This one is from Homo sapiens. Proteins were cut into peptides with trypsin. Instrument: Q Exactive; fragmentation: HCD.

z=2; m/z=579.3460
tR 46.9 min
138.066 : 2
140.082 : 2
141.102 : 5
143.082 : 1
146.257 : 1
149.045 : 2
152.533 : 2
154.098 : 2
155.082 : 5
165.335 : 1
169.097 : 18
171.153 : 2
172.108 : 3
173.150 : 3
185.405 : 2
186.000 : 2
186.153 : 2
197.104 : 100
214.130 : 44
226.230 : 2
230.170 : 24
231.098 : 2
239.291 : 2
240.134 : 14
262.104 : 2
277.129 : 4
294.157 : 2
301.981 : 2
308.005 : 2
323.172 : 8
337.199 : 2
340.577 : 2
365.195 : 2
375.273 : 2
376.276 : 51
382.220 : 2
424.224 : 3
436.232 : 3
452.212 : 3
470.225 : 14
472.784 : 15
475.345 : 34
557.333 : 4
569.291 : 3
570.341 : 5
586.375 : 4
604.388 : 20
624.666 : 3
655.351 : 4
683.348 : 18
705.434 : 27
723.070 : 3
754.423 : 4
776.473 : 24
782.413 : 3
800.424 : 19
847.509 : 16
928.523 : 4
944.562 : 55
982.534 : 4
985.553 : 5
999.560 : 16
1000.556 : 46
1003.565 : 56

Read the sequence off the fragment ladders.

Precursor at m/z 579.3460 and 2+, hence neutral mass 1156.677 Da.

y ions read from the C-terminal end; the starting point is water plus a proton (19.018):
y1 376.276: +357.258 = K(+229.16)
y2 475.345: +99.069 = V
y3 604.388: +129.043 = E
y4 705.434: +101.046 = T
y5 776.473: +71.039 = A
y6 847.509: +71.036 = A
y7 944.562: +97.053 = P
Spacing between the final y ion and MH+: 213.12 = possibly G + R, or N + V

b ions read from the N-terminal end; the starting point is a proton (1.007):
b2 214.130: +213.123 = possibly G + R, or N + V
b4 382.220: +168.090 = possibly A + P
b 683.348: +301.128 = residues not identified by this step
b 782.413: +99.065 = V
Gap from the last b ion to MH+ - H2O: 357.26 = K(+229.16)

Putting the steps together: [213.123 Da]PAATEVK[+229.1629]. This is not a full sequence.

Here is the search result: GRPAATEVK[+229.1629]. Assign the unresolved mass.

GR weighs 213.123, for the gap of 213.123.
Total: 1156.677 Da calculated, 1156.677 Da from the precursor.

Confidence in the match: 0.99
Labelled peaks:
- PA-28 internal, 141.102
- AA internal, 143.082
- PA internal, 169.097
- b2-17, 197.104
- b2, 214.130
- cleaved tag, 230.170
- TE internal, 231.098
- PAA internal, 240.134
- b3-17, 294.157
- b4-17, 365.195
- y1, 376.276
- b4, 382.220
- b5-17, 436.232
- PAATE internal, 470.225
- y7(2+), 472.784
- y2, 475.345
- PAATEV internal, 569.291
- p-18(2+), 570.341
- y3-18, 586.375
- y3, 604.388
- a7, 655.351
- b7, 683.348
- y4, 705.434
- a8, 754.423
- y5, 776.473
- b8, 782.413
- y6, 847.509
- y7, 944.562